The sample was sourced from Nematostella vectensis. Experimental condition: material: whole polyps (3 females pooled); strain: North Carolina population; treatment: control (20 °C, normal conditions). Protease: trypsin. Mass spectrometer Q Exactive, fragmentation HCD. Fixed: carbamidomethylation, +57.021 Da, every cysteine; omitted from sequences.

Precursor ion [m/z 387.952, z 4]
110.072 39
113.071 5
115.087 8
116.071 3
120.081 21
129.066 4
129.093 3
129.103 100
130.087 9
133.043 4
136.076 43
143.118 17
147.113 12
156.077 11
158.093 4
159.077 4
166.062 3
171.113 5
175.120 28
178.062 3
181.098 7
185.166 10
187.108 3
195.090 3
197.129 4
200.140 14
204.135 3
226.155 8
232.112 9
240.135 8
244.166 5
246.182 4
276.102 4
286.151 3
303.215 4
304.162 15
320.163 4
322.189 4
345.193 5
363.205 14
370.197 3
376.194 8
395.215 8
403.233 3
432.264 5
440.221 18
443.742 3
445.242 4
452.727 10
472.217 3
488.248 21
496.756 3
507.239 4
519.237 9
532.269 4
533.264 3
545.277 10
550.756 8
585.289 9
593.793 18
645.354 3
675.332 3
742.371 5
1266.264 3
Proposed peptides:
  AKYPNADRETVER, near certain
Chemical formula: C65H105N21O23; Matched intensity: 34%; Protein: Calx-beta domain-containing protein (NEMVEDRAFT_v1g239709, A7RP49); Taxon: Nematostella vectensis; Precursor neutral mass: 1547.779 Da; Stretches of unproven order: A1-K2, R8-T10
Peak labels: 136.076 immonium Y, 158.093 y1-NH3, 175.120 y1, 200.140 b2, 286.151 y2-H2O, 304.162 y2, 345.193 b3-H2O, 363.205 b3, 395.215 y6^2+, 403.233 y3, 452.727 y7^2+, 472.217 ADRE internal, 488.248 y8^2+, 545.277 y9^2+, 585.289 y10-NH3^2+, 593.793 y10^2+, 675.332 y11^2+